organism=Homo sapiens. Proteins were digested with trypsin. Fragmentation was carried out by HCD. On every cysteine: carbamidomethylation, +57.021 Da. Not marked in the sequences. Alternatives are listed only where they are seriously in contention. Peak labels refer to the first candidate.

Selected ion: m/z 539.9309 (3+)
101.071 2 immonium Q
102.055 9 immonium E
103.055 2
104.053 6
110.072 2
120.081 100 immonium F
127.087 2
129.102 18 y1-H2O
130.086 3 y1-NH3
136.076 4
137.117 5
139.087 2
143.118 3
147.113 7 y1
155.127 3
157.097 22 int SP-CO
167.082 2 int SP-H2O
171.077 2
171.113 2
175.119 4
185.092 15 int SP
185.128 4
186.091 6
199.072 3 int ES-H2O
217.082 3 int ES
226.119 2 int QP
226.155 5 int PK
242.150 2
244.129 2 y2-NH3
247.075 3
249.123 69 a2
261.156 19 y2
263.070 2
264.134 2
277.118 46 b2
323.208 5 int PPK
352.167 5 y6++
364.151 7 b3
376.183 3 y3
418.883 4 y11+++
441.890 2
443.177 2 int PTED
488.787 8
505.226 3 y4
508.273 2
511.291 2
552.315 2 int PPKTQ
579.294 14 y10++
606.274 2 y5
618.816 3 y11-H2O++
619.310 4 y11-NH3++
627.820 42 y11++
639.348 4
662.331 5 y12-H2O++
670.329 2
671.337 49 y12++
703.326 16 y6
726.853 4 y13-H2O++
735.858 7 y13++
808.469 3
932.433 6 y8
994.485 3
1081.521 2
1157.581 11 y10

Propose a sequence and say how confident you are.
FESPPKTQPTEDNK
Reliability: high, 99%